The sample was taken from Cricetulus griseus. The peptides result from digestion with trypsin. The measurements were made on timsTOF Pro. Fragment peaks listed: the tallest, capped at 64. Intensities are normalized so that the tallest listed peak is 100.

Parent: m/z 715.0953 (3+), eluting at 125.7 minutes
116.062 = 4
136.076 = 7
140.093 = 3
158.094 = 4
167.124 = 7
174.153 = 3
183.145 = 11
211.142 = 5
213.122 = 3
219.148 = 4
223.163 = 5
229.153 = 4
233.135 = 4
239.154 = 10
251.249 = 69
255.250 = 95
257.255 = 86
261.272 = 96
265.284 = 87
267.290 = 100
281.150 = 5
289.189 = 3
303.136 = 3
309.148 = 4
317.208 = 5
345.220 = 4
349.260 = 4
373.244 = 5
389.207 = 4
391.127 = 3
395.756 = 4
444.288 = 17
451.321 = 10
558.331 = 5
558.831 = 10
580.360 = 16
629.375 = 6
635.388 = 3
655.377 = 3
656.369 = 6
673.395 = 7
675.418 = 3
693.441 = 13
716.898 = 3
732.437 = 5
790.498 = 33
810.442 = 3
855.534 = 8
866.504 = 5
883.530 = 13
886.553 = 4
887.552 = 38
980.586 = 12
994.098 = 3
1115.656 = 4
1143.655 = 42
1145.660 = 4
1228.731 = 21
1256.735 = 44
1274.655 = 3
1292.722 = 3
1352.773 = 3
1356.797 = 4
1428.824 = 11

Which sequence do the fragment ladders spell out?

Precursor m/z 715.0953 at 3+ works out to 2142.264 Da neutral mass.

y ladder, read from the C-terminal end, beginning with water plus a proton (19.018):
y1 451.321: +432.303 = K(+304.21)
y2 580.360: +129.039 = E
y3 693.441: +113.081 = L/I
y4 790.498: +97.057 = P
y5 887.552: +97.054 = P
The last y ion falls 1255.72 short of MH+, which corresponds to a stretch of undetermined residues

From the N-terminus, the b series, with one proton (1.007) as its origin:
b 673.395: +672.388 = a stretch of undetermined residues
b 883.530: +210.135 = perhaps L/I + P (order unknown)
b 980.586: +97.056 = P
b 1143.655: +163.069 = Y
b 1256.735: +113.080 = L/I

What the steps support is [672.388][210.135]PYLPPLEK(+304.21); they leave the rest open. Mass does not tell L from I, so L stands for either.

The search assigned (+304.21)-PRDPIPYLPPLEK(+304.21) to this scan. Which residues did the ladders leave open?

(+304.21)-PRD weighs 672.388, for the gap of 672.388.
PI weighs 210.137, for the gap of 210.135.
Its calculated mass is 2142.270 Da, and the precursor gives 2142.264.

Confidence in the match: confident, 99%
Identified fragments: b8+ (1256.735) | b7+ (1143.655) | y5+ (887.552) | y4+ (790.498) | a8+ (1228.731) | y5++ (444.288) | y2+ (580.360) | y3+ (693.441) | b5+ (883.530) | b6+ (980.586) | y1+ (451.321) | a5+ (855.534) | Imm-Y (136.076) | b3+ (673.395) | b3-NH3+ (656.369) | b5-NH3+ (866.504) | y4++ (395.756) | y9-NH3+ (1356.797) | a7+ (1115.656) | b3-H2O+ (655.377)